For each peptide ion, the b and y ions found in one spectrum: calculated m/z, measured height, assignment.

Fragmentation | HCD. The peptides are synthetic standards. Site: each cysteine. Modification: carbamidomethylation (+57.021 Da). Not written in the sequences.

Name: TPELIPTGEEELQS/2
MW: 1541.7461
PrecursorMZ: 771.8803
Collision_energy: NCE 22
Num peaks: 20
106.050 1 y1
199.108 1 b2
234.108 33 y2
328.150 3 b3
347.193 6 y3
441.234 27 b4
476.235 1 y4
554.318 100 b5
605.278 2 y5
651.371 2 b6
752.419 4 b7
791.342 1 y7
809.440 1 b8
892.389 1 y8
938.483 9 b9
989.442 50 y9
1067.526 12 b10
1102.526 2 y10
1196.568 55 b11
1309.652 27 b12

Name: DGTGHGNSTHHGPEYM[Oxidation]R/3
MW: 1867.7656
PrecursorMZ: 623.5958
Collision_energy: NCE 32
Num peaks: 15
175.119 18 y1
453.200 48 y7(2+)
468.184 26 b5
521.730 16 y8(2+)
551.226 20 b11(2+)
579.737 14 b12(2+)
672.791 11 y11(2+)
701.302 56 y12(2+)
711.313 35 y5
768.334 100 y6
774.317 15 b15(2+)
798.342 19 y14(2+)
827.328 15 b9
905.393 25 y7
964.387 49 b10

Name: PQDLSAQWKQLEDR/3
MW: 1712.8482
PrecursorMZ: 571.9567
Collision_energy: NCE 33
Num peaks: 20
175.119 80 y1
226.119 72 b2
290.146 44 y2
341.146 53 b3
394.717 10 y6(2+)
419.188 23 y3
454.230 16 b4
487.756 24 y7(2+)
532.273 57 y4
541.262 21 b5
587.304 25 y9(2+)
630.820 41 y10(2+)
660.331 100 y5
687.362 48 y11(2+)
740.357 24 b7
744.876 81 y12(2+)
788.426 63 y6
808.905 65 y13(2+)
974.505 37 y7
1102.564 14 y8

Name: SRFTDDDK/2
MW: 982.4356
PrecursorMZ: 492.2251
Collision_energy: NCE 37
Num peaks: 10
147.113 72 y1
244.140 17 b2
262.140 72 y2
377.167 14 y3
391.209 5 b3
593.241 4 y5
607.283 66 b5
722.310 100 b6
740.310 10 y6
837.337 44 b7

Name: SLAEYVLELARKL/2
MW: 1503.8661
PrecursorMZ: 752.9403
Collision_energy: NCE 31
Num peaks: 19
132.102 11 y1
201.123 56 b2
260.197 22 y2
272.160 45 b3
401.203 44 b4
416.298 17 y3
487.335 28 y4
552.842 13 y9(2+)
564.266 21 b5
600.419 31 y5
617.364 16 y10(2+)
652.882 29 y11(2+)
709.424 8 y12(2+)
729.462 60 y6
842.546 100 y7
941.614 55 y8
1104.678 55 y9
1233.720 22 y10
1304.757 19 y11

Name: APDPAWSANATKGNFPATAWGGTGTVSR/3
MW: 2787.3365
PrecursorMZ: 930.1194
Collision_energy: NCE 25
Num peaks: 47
169.097 30 b2
175.119 7 y1
262.151 5 y2
284.124 58 b3
381.177 21 b4
452.214 30 b5
460.733 9 y9(2+)
519.289 7 y5
620.336 8 y6
630.820 50 y13(2+)
634.307 4 b13(2+)
638.293 37 b6
677.358 26 y7
691.328 7 b14(2+)
704.354 15 y14(2+)
725.325 10 b7
734.379 100 y8
764.863 11 b15(2+)
796.362 9 b8
813.389 9 b16(2+)
848.908 6 b17(2+)
853.934 11 y17(2+)
899.431 13 b18(2+)
904.458 16 y18(2+)
910.405 10 b9
920.458 91 y9
934.950 9 b19(2+)
939.977 9 y19(2+)
981.442 9 b10
991.496 43 y10
996.998 16 y20(2+)
1032.516 23 y21(2+)
1056.500 5 b21(2+)
1076.032 72 y22(2+)
1092.543 31 y11
1163.580 17 y12
1169.072 36 y23(2+)
1204.591 15 y24(2+)
1210.585 6 b12
1253.117 48 y25(2+)
1260.633 99 y13
1310.631 21 y26(2+)
1381.650 6 b14
1407.702 14 y14
1521.745 4 y15
1528.718 18 b15
1578.766 11 y16